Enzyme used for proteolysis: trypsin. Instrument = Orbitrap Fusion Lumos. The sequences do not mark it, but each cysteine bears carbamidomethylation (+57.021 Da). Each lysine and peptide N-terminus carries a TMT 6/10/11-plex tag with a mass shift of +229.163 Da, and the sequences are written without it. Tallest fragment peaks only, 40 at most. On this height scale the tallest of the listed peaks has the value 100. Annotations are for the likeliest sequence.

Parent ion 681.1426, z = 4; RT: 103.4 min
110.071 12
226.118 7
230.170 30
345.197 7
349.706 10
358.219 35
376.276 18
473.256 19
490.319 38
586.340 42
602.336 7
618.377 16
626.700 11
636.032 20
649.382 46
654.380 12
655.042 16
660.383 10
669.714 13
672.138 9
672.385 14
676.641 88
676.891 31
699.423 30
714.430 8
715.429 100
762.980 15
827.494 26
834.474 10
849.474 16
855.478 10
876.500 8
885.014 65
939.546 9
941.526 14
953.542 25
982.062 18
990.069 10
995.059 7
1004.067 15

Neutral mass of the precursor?
2720.541 Da, where the mass equals 4 times (m/z − 1.00728).

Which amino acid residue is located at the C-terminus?
It is lysine (K).

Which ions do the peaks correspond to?
110.071 → H immonium
226.118 → internal-PQ
230.170 → tag ion
345.197 → b1
349.706 → y4-NH3++
358.219 → y4++
376.276 → y1
473.256 → b2
490.319 → y2
586.340 → b3
602.336 → internal-KED
618.377 → y3
636.032 → b12+++
669.714 → b13+++
676.641 → precursor-H2O++++
676.891 → precursor-NH3++++
699.423 → b4
715.429 → y4
762.980 → b9++
834.474 → y10++
876.500 → b11-NH3++
885.014 → b11++
941.526 → b6
953.542 → y6
995.059 → b13-H2O++
1004.067 → b13++

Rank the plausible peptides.
DQLIQNLLKEDHTPQNK (prob. 99%)